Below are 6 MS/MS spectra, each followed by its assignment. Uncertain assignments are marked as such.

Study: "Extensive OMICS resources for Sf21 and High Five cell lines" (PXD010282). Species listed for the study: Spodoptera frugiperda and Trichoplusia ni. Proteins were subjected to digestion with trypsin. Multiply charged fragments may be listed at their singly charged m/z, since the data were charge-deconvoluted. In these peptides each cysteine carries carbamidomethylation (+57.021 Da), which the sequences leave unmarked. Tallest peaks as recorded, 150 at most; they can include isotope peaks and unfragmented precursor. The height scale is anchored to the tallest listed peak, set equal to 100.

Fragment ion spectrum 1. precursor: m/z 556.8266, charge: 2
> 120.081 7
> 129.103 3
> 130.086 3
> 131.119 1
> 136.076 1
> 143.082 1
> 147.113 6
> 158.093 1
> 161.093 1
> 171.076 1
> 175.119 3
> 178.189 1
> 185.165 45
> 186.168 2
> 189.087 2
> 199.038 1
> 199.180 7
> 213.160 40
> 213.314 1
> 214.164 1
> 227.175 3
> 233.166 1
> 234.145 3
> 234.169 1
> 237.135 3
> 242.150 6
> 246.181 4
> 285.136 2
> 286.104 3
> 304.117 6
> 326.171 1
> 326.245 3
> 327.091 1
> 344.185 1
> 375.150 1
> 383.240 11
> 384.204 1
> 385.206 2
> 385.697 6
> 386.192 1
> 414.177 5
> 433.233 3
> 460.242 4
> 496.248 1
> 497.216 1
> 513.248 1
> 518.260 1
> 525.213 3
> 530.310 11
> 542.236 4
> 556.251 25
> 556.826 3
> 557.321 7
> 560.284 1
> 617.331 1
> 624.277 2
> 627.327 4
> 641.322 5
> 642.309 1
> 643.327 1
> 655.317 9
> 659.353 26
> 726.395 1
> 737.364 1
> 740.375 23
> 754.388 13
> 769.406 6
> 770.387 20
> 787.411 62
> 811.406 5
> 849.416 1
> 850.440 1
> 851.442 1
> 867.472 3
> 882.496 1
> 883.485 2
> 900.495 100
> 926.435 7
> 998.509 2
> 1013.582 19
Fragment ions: immonium F = 120.081, y1-18 = 129.103, y1-17 = 130.086, y1 = 147.113, a2 = 185.165, a2 M+1 = 186.168, internal LI-28 = 199.180, b2 = 213.160, b2 M+1 = 214.164, internal LI = 227.175, internal HV = 237.135, internal IQ = 242.150, y2 = 246.181, internal FH = 285.136, b3 = 326.245, y3 = 383.240, internal FHV = 384.204, y6-18^2+ = 385.206, y6-17^2+ = 385.697, internal EFH = 414.177, internal EFHV = 513.248, internal IQEF = 518.260, y4 = 530.310, internal QEFH = 542.236, parent^2+ = 556.826, y5 = 659.353, y6-18 = 769.406, y6-17 = 770.387, y6 = 787.411, b7-17 = 850.440, b7 = 867.472, y7 = 900.495, y8 = 1013.582
Putative peptide: VLIQEFHVK (confidence 99%)
PTMs: none; Elemental formula: C53H85N13O13; Intensity explained: 73%

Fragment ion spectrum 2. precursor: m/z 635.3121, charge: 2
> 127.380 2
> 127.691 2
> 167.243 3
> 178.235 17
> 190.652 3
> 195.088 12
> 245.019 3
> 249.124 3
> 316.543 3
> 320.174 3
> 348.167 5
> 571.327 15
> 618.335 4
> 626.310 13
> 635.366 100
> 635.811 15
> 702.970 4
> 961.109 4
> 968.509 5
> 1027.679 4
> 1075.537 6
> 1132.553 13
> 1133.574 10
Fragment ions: b2 = 195.088, parent-18^2+ = 626.310, y9 = 1075.537, y10 = 1132.553
Putative peptide: HGTEVENLTNR (confidence 60%) / something else (confidence 40%)

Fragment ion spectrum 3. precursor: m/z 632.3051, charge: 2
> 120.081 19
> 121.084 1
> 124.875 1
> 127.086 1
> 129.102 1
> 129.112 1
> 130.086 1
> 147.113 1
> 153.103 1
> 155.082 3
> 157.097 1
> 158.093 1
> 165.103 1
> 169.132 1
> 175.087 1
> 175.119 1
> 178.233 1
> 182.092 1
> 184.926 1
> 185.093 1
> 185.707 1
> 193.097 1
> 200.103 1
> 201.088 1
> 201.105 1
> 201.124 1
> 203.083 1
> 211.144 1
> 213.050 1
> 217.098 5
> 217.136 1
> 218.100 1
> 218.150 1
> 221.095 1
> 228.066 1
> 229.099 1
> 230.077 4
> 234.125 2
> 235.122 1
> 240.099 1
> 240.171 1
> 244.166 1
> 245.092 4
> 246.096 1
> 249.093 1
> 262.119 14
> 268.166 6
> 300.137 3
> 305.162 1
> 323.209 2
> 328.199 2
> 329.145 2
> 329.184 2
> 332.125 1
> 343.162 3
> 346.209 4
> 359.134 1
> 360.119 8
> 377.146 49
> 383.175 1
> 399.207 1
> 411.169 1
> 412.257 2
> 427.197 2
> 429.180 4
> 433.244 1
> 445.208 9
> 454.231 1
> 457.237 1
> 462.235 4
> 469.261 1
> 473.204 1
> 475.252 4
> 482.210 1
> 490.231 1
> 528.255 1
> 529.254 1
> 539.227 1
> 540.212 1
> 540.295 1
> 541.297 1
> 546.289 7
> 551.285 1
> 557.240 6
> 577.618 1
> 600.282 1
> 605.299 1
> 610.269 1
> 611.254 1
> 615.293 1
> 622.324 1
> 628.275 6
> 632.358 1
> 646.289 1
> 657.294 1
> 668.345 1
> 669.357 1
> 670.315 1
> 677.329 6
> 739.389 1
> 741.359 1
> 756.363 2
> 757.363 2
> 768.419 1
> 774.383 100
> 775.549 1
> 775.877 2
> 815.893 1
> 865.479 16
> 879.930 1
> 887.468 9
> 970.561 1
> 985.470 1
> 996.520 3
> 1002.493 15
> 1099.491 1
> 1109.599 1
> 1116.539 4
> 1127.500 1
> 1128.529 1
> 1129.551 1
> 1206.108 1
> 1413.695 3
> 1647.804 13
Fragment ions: immonium F = 120.081, immonium F M+1 = 121.084, y1-18 = 129.102, y1-17 = 130.086, y1 = 147.113, internal QA = 200.103, internal AE = 201.088, internal PM-28 = 201.105, y2-17 = 201.124, internal MA = 203.083, internal LP = 211.144, y2 = 218.150, internal PM = 229.099, internal ND = 230.077, a2 = 234.125, b2-17 = 245.092, b2-17 M+1 = 246.096, b2 = 262.119, internal PMA = 300.137, y3-18 = 328.199, internal AEQ = 329.145, y3-17 = 329.184, internal NDL = 343.162, y3 = 346.209, b3-18 = 359.134, b3-17 = 360.119, b3 = 377.146, internal PMAE = 429.180, y4-18 = 457.237, a4 = 462.235, b4-17 = 473.204, y4 = 475.252, b4 = 490.231, y5 = 546.289, internal PMAEQ = 557.240, internal PMAEQA = 628.275, y6 = 677.329, y7 = 774.383, y8 = 887.468, y9-17 = 985.470, y9 = 1002.493, b10-18 = 1099.491, y10 = 1116.539
Putative peptide: FNDLPMAEQAK (confidence 99%)
PTMs: none; Elemental formula: C55H86N14O18S; Intensity explained: 74%; Protein match: peptidylprolyl isomerase (LOC113509019, A0A7E5X637)

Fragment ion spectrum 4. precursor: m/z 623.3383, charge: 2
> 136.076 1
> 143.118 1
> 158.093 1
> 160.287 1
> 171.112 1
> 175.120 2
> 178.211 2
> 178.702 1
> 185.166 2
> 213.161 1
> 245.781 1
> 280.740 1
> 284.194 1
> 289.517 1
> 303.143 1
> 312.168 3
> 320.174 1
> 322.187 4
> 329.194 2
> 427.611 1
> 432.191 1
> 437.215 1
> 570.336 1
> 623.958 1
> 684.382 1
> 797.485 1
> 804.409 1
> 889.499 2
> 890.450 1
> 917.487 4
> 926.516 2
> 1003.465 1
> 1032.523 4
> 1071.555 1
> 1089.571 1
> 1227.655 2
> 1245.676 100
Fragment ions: immonium Y = 136.076, y1-17 = 158.093, y1 = 175.120, b2-17 = 303.143, y3-17 = 312.168, b2 = 320.174, y3 = 329.194, b3-17 = 432.191, y6 = 570.336, y7 = 684.382, b7 = 804.409, b8 = 917.487, y9 = 926.516, b10 = 1071.555, parent = 1245.676
Putative peptide: YREINGALPGR (confidence 90%)
PTMs: none; Elemental formula: C54H88N18O16; Intensity explained: 84%; Protein match: Piwi-like protein Siwi (LOC113497222, A0A7E5VWI4)

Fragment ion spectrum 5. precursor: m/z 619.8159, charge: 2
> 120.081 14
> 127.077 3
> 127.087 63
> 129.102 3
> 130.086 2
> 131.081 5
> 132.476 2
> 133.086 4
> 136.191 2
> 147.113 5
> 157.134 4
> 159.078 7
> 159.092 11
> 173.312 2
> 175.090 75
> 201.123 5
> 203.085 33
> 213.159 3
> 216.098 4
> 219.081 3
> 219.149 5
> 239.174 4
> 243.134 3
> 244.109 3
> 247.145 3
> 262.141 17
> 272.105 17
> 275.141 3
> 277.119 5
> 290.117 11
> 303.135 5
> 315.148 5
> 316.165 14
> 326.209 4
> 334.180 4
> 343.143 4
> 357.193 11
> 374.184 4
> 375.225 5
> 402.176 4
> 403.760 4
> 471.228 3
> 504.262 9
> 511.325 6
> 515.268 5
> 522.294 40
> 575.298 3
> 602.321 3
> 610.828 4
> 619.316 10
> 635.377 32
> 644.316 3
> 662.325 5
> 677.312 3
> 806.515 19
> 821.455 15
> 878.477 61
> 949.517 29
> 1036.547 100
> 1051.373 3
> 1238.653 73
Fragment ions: immonium F = 120.081, y1-18 = 129.102, y1-17 = 130.086, internal SA-28 = 131.081, y1 = 147.113, internal SA = 159.078, immonium W = 159.092, a2 = 175.090, b2 = 203.085, internal SAG = 216.098, internal MS = 219.081, internal GW = 244.109, y2 = 262.141, b3-18 = 272.105, b3 = 290.117, internal AGW = 315.148, b4-18 = 343.143, internal GWI = 357.193, y3 = 375.225, internal SAGW = 402.176, internal GWIF = 504.262, y4 = 522.294, y10-18^2+ = 575.298, y5 = 635.377, y6 = 821.455, y7 = 878.477, y8 = 949.517, y9 = 1036.547
Putative peptide: AMSAGWIFIDK (confidence 99%)
PTMs: none; Elemental formula: C58H87N13O15S; Intensity explained: 65%; Protein match: phenylalanine--tRNA ligase (LOC113496381, A0A7E5VSX5)

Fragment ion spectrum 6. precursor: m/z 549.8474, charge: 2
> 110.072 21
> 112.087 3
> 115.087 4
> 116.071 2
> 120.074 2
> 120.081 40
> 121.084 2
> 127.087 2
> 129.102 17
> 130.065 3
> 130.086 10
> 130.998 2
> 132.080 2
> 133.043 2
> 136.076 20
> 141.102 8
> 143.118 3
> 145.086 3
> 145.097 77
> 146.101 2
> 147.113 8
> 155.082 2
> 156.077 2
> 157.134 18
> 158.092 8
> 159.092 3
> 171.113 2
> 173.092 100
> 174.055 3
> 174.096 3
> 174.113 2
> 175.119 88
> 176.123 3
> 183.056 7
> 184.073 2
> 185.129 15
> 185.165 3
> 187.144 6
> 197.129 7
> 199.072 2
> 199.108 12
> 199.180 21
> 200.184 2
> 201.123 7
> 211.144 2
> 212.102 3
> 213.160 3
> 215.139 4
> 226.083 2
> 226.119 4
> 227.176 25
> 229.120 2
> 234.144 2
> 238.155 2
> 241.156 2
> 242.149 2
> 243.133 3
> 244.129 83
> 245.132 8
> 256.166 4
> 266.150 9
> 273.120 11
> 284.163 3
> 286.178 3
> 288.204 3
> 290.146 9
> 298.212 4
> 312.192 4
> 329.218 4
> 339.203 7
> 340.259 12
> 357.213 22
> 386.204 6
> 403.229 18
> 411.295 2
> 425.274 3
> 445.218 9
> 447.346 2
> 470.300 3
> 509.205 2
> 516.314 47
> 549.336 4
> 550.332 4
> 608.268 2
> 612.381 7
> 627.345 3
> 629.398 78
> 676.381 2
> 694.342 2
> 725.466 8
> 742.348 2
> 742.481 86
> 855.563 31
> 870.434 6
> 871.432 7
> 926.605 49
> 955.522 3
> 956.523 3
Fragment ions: immonium R-17 = 112.087, a2 = 145.097, a2 M+1 = 146.101, b2-18 = 155.082, internal AL-28 = 157.134, y1-17 = 158.092, b2 = 173.092, b2 M+1 = 174.096, y1 = 175.119, y1 M+1 = 176.123, internal AL = 185.129, internal LL-28 = 199.180, internal LL-28 M+1 = 200.184, internal LD-28 = 201.123, b3-18 = 226.119, internal LL = 227.176, internal LD = 229.120, b3 = 244.129, b3 M+1 = 245.132, internal AAL = 256.166, y2-17 = 273.120, y2 = 290.146, internal ALL = 298.212, a4 = 329.218, b4-18 = 339.203, internal LLI = 340.259, b4 = 357.213, y3-17 = 386.204, y3 = 403.229, internal ALLI = 411.295, b5 = 470.300, y4 = 516.314, y5 = 629.398, y6 = 742.481, y7 = 855.563, y8 = 926.605
Putative peptide: TAALLILLDR (confidence 99%)
PTMs: none; Elemental formula: C50H91N13O14; Intensity explained: 73%